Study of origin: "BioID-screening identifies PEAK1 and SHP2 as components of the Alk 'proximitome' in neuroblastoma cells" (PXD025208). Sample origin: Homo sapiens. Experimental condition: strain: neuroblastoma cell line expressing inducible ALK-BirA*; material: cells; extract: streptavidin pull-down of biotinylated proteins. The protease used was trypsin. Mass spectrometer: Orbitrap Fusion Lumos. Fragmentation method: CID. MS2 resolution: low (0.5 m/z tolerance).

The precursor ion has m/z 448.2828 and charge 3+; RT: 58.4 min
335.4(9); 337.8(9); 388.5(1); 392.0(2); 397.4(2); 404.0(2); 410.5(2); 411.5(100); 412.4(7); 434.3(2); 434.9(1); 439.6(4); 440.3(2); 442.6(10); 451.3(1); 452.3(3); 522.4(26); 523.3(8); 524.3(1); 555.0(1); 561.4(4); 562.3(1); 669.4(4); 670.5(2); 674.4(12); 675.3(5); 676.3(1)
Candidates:
* [+304.2071]-GAQLFAK[+304.2071] (prob. 95%)
Mass error: +0.0 ppm; Explained intensity: 87%; Backbone bonds with an ion: 3 of 6; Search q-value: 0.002; Species: Homo sapiens; Order not shown by the fragments: G1-Q3, A6-K7
Peak annotations: 522.4 -> y2 +AK[+304.2071], 669.4 -> y3 +F, 335.4 -> y3++, 392.0 -> y4++ +L, 561.4 -> b3 +[+304.2071]-GAQ, 674.4 -> b4 +L, 337.8 -> b4++, 411.5 -> b5++ +F, 442.6 -> precursor-H2O+++, 523.3 -> y2 isotope, 562.3 -> b3 isotope, 670.5 -> y3 isotope, 675.3 -> b4 isotope